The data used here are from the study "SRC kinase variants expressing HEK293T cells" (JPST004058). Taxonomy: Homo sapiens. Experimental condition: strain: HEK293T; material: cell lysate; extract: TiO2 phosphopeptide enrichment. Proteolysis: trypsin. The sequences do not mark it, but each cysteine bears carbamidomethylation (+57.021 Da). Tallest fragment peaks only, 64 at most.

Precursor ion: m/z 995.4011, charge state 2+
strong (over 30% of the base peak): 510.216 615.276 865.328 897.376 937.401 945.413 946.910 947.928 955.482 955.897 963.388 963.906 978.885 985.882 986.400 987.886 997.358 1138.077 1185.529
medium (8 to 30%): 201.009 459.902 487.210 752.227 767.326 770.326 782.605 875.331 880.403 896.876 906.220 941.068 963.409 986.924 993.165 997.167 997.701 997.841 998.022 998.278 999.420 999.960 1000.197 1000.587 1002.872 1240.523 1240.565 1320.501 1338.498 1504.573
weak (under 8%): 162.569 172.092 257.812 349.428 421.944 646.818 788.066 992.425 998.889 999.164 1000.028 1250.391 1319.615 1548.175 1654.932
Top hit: NKEDQY(+79.97)DHLDAADM(+15.99)TK, probability 90%
Modified residues: phosphorylation on Y6 and oxidation on M14; Chemical formula: C78H121N22O35PS; Error: +2.7 ppm; Share of listed intensity explained: 19%; Bonds covered: 6 of 15; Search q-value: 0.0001; Protein: Heat shock 70 kDa protein 4 (HSPA4, P34932); Location: 718-733; Organism: Homo sapiens; Neutral mass: 1988.788 Da; Residues whose order the peaks leave open: N1-D4, Y6-H8, D13-K16
Interpreted peaks:
* 510.22 = y4
* 767.33 = y7
* 880.40 = y8
* 487.21 = b4
* 615.28 = b5
* 1338.50 = b10
* 865.33 = y14-H2O^2
* 1320.50 = b10-H2O
* 986.40 = precursor-H2O^2